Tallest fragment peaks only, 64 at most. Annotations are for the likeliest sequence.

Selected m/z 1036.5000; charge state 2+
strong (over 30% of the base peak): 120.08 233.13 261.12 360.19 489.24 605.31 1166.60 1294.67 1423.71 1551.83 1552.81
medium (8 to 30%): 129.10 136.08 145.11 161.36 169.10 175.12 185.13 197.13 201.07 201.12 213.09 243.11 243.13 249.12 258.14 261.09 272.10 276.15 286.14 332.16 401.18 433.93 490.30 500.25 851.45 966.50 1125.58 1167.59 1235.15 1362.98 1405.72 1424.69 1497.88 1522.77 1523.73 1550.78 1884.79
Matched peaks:
276.15 → y2
490.30 → y4
605.31 → y5
851.45 → y7
966.50 → y8
1166.60 → y10
1294.67 → y12
1423.71 → y13
1522.77 → y14
129.10 → y1-H2O
258.14 → y2-H2O
1405.72 → y13-H2O
201.07 → b2-H2O
272.10 → b3-H2O
360.19 → int(PYV)
489.24 → int(PYVE)
120.08 → imm(F)
136.08 → imm(Y)
Sequence: MSAPYVEGASIDFVDTIEK
Estimated confidence: almost certain, 99%
Competing matches: none
PTMs: none | Elemental formula: C92H142N20O32S | Calculated monoisotopic mass: 2070.9820 Da | Mass error: +1.7 ppm | Intensity explained: 44% | Backbone bonds with an ion: 9 of 18 | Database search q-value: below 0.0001 | Precursor neutral mass: 2070.985 Da

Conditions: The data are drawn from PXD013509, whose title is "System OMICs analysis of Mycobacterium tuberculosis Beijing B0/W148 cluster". The sample derives from Mycobacterium tuberculosis. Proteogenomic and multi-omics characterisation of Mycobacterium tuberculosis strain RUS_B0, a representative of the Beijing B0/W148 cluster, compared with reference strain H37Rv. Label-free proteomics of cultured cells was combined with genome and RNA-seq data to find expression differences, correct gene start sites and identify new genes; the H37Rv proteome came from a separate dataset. Recorded for this sample: material: cells; medium: Middlebrook 7H9 with OADC; extract: whole-cell lysate, in-gel trypsin digest. enzyme=trypsin. The instrument in this experiment was Q Exactive.